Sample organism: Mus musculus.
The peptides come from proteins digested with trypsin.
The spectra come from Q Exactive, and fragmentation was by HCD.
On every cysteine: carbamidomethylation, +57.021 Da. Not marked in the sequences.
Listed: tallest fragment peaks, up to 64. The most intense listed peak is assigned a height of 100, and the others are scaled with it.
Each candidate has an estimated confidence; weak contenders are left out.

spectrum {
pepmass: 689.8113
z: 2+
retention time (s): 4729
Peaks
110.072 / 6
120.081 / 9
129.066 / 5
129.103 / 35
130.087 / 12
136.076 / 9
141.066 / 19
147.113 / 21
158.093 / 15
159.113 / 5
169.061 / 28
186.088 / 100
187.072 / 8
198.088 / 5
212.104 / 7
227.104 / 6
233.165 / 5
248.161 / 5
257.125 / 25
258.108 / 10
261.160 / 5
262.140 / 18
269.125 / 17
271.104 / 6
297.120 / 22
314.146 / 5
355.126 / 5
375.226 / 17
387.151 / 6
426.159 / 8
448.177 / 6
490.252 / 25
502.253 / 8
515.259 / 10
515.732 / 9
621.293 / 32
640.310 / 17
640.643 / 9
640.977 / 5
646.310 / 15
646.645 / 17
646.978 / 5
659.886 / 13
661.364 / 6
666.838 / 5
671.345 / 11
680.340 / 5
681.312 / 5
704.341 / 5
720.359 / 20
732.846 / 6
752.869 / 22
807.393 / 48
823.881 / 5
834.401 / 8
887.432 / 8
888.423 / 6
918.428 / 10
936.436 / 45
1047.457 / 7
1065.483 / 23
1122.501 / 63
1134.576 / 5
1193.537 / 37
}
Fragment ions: 129.07 -> int AG, 129.10 -> y1-H2O, 130.09 -> y1-NH3, 147.11 -> y1, 158.09 -> a2, 169.06 -> b2-NH3, 186.09 -> b2, 187.07 -> int GE, 257.13 -> b3, 258.11 -> int AGE, 262.14 -> y2, 297.12 -> b4-NH3, 314.15 -> b4, 375.23 -> y3, 387.15 -> int AGEE, 426.16 -> b5-NH3, 490.25 -> y4, 621.29 -> y5, 720.36 -> y6, 807.39 -> y7, 918.43 -> y8-H2O, 936.44 -> y8, 1065.48 -> y9, 1122.50 -> y10, 1193.54 -> y11
Best hit: ANAGEESVMN[Deamidated]LDK (0.99)
Modifications: deamidation on N10; Formula: C55H91N15O24S; Precursor error: -0.1 ppm; Intensity explained: 66%; Bonds covered: 11 of 12; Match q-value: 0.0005; Precursor neutral mass: 1377.608 Da; Order taken from the database: A1-N2